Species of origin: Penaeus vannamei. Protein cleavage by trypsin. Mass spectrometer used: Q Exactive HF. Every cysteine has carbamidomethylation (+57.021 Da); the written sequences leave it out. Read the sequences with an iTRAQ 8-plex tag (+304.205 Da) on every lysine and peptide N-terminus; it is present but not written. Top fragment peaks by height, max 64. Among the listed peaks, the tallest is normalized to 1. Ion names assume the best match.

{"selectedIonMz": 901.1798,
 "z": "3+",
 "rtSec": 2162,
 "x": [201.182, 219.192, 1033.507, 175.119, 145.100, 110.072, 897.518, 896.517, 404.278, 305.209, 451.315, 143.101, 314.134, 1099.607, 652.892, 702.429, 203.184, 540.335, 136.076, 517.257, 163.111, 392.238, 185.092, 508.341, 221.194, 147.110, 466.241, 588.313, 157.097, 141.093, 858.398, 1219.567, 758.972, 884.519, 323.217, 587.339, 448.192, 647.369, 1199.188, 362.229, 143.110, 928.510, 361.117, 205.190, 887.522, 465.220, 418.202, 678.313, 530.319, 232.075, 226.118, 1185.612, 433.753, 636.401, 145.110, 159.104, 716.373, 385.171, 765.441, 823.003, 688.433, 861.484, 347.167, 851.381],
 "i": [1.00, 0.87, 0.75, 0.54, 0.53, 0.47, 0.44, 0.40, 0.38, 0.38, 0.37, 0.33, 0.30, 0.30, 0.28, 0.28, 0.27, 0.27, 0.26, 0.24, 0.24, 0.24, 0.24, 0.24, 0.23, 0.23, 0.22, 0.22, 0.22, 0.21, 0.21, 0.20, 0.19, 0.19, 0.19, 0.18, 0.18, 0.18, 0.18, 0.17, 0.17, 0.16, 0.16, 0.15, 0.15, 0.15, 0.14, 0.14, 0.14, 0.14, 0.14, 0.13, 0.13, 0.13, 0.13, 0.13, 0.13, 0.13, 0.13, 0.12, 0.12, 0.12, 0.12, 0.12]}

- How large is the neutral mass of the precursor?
  The expression (m/z − 1.00728) × 3 evaluates to 2700.518 Da.

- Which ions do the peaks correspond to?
  451.315	y1 +K
508.341	y2 +G
636.401	y3 +Q
765.441	y4 +E
928.510	y5 +Y
1185.612	y7 +QE
404.278	b1 +V
647.369	b3 +NE
540.335	b4++ +K
652.892	b6++ +PQ
702.429	b7++ +V
758.972	b8++ +I
823.003	b9++ +Q
887.522	b10++ +E
136.076	Y immonium

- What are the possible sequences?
  VNEKPQVIQEYEQGK
Probability: 99%

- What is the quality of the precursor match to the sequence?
  Computed m/z 901.1811, giving -1.4 ppm error.

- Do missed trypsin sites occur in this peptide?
  Count: 0.